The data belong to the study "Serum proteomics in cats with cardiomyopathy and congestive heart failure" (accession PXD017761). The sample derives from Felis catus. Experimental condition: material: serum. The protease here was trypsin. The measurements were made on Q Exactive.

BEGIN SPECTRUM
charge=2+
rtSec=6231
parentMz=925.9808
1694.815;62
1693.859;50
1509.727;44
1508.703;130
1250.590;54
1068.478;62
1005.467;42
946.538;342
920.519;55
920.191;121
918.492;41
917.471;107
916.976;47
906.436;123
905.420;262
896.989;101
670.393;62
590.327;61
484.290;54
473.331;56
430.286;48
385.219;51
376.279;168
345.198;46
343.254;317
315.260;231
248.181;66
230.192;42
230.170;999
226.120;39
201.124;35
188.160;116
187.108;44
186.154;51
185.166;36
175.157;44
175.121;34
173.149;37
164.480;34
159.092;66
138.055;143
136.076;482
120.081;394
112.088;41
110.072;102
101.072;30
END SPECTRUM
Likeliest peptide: (+229.16)-LSC(+57.02)AEDYLSVVLN(-17.03)R
Certainty: leaning, 70%
Peak annotations: 175.121: y1, 385.219: y3, 484.290: y4, 670.393: y6, 946.538: y8, 1508.703: y13, 343.254: b1, 430.286: b2, 590.327: b3, 905.420: b6, 1068.478: b7, 1250.590: b9-H2O, 315.260: a1, 916.976: precursor-H2O++, 917.471: precursor-NH3++, 187.108: internal-SV, 201.124: internal-LS, 112.088: imm R-NH3, 136.076: imm Y, 230.170: tag ion